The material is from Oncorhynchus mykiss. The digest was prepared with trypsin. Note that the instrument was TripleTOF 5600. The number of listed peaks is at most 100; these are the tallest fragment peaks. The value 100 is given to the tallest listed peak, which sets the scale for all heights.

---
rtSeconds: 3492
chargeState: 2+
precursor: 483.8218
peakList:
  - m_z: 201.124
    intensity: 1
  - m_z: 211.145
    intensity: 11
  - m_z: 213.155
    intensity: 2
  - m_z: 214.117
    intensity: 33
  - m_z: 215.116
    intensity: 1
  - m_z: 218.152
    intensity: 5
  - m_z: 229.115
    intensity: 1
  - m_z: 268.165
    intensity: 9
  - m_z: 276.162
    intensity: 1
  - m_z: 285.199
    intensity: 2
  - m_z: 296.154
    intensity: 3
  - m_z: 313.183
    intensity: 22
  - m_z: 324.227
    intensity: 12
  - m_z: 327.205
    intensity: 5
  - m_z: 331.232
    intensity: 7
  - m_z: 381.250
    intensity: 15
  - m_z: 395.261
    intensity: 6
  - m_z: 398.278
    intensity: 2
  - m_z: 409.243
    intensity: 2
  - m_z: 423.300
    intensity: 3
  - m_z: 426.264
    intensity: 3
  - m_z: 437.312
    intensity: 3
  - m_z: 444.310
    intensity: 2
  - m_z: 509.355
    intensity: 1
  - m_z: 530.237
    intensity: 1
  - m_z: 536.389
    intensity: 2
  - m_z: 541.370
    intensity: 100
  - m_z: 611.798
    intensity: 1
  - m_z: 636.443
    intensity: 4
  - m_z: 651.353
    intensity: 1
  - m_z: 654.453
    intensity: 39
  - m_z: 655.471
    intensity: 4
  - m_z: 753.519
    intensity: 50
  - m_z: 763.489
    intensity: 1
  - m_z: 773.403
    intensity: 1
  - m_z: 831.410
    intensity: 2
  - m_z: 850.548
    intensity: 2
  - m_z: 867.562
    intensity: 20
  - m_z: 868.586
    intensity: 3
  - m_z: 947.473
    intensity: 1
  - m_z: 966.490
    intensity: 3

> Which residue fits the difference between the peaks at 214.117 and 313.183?
A gap of 99.066 fits valine (V), residue mass 99.068.

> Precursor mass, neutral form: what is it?
965.629 Da, obtained as 2 × (m/z − 1.00728).

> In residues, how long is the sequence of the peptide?
9 residues.

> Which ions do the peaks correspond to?
y(2) 218.152 | y(3) 331.232 | y(4) 444.310 | y(5) 541.370 | y(6) 654.453 | y(7) 753.519 | y(8) 867.562 | b(2) 214.117 | b(3) 313.183 | b(4) 426.264 | y(2)-NH3 201.124 | y(8)-NH3 850.548 | b(3)-NH3 296.154 | b(4)-NH3 409.243 | internal IPL 324.227 | internal PLIA 395.261 | internal IPLI 437.312

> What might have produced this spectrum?
VNVIPLIAK (secure, 99%)

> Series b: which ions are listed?
b2, b3 and b4.